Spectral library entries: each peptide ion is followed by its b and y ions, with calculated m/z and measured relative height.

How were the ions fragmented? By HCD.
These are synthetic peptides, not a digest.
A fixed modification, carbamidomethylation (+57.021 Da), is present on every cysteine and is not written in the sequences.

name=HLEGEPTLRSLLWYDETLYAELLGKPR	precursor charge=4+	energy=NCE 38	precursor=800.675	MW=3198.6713
n,m/e,Relative intensity,annotation
1,175.119,13,y(1)
2,229.148,2,y(4)^2
3,251.150,100,b(2)
4,272.172,35,y(2)
5,285.690,5,y(5)^2
6,342.232,4,y(6)^2
7,380.193,14,b(3)
8,400.267,12,y(3)
9,406.753,2,y(7)^2
10,437.214,5,b(4)
11,442.272,4,y(8)^2
12,457.288,90,y(4)
13,511.612,1,b(13)^3
14,517.275,4,b(9)^2
15,523.803,6,y(9)^2
16,560.791,5,b(10)^2
17,566.257,35,b(5)
18,570.372,72,y(5)
19,580.345,2,y(10)^2
20,617.333,20,b(11)^2
21,673.875,59,b(12)^2
22,681.006,2,b(17)^3
23,683.456,55,y(6)
24,752.904,10,y(13)^2
25,764.357,1,b(7)
26,766.915,42,b(13)^2
27,812.499,51,y(7)
28,834.436,4,y(14)^2
29,848.446,18,b(14)^2
30,877.441,2,b(8)
31,883.536,78,y(8)
32,905.960,30,b(15)^2
33,970.481,18,b(16)^2
34,1021.005,14,b(17)^2
35,1033.542,2,b(9)
36,1046.599,65,y(9)
37,1077.547,7,b(18)^2
38,1120.575,2,b(10)
39,1159.079,1,b(19)^2
40,1159.683,15,y(10)
41,1233.659,4,b(11)
42,1260.731,8,y(11)
43,1346.743,10,b(12)
44,1389.774,3,y(12)
45,1504.801,4,y(13)
46,1532.822,4,b(13)
47,1667.864,2,y(14)
48,1810.912,1,b(15)

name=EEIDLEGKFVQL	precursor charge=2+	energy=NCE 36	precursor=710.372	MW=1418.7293
n,m/e,Relative intensity,annotation
1,132.102,14,y(1)
2,259.092,100,b(2)
3,260.160,18,y(2)
4,359.229,4,y(3)
5,372.177,6,b(3)
6,487.203,20,b(4)
7,506.297,2,y(4)
8,600.288,5,b(5)
9,634.392,5,y(5)
10,691.414,17,y(6)
11,729.330,3,b(6)
12,820.456,10,y(7)
13,914.447,3,b(8)
14,933.540,5,y(8)
15,1048.567,7,y(9)
16,1061.515,9,b(9)
17,1160.583,3,b(10)
18,1161.651,3,y(10)

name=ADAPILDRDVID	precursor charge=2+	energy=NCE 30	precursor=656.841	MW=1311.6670
n,m/e,Relative intensity,annotation
1,134.045,9,y(1)
2,187.071,35,b(2)
3,247.129,44,y(2)
4,258.108,22,b(3)
5,355.161,12,b(4)
6,468.245,7,b(5)
7,479.764,1,y(8)^2
8,484.246,4,b(9)^2
9,528.290,100,y(9)^2
10,533.780,11,b(10)^2
11,563.809,10,y(10)^2
12,581.329,3,b(6)
13,590.322,3,b(11)^2
14,617.325,9,y(5)
15,732.352,31,y(6)
16,845.436,73,y(7)
17,852.457,3,b(8)
18,958.520,29,y(8)
19,967.484,19,b(9)
20,1055.573,56,y(9)
21,1066.553,62,b(10)
22,1126.610,6,y(10)
23,1179.637,2,b(11)